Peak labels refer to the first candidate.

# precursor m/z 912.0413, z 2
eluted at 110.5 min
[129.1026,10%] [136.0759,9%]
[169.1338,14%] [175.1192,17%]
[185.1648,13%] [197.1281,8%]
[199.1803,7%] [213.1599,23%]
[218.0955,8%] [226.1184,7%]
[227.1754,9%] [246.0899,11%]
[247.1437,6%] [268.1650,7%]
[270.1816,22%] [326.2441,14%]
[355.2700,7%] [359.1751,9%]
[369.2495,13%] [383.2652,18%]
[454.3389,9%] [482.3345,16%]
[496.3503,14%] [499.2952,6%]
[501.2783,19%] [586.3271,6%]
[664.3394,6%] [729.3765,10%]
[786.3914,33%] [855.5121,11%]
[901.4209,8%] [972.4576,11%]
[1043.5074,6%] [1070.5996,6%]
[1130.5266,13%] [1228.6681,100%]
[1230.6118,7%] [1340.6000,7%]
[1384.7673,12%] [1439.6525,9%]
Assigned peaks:
175.1192: y1 +R
499.2952: y4 +PVQ
586.3271: y5 +S
855.5121: y8 +GIV
1228.6681: y11 +PFE
1384.7673: y13 +GV
213.1599: b2 +VL
326.2441: b3 +L
496.3503: b5 +LG
185.1648: a2
169.1338: internal VP-CO
197.1281: internal VP
199.1803: internal LL-CO
227.1754: internal LL
270.1816: internal LGV
383.2652: internal LLGV
Leading candidate: VLLLGVPFEGIVSPVQR (confidence 99%)
Chemical formula: C86H143N21O22; Monoisotopic mass: 1822.0717 Da; Backbone bonds with an ion: 9 of 16; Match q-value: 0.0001; Protein match: N-acetylmuramoyl-L-alanine amidase (MXAN_2814, Q1D8J2); Protein's organism: Myxococcus xanthus; Order not fixed by the main ion series: V1-L2, P7-E9, G10-V12, P14-Q16

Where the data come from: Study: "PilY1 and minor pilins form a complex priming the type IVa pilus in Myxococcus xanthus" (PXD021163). The sample was obtained from Myxococcus xanthus DK 1622. The sample: strain: DK1622 derivative. Proteins were cut into peptides with trypsin. MS/MS acquired on Q Exactive.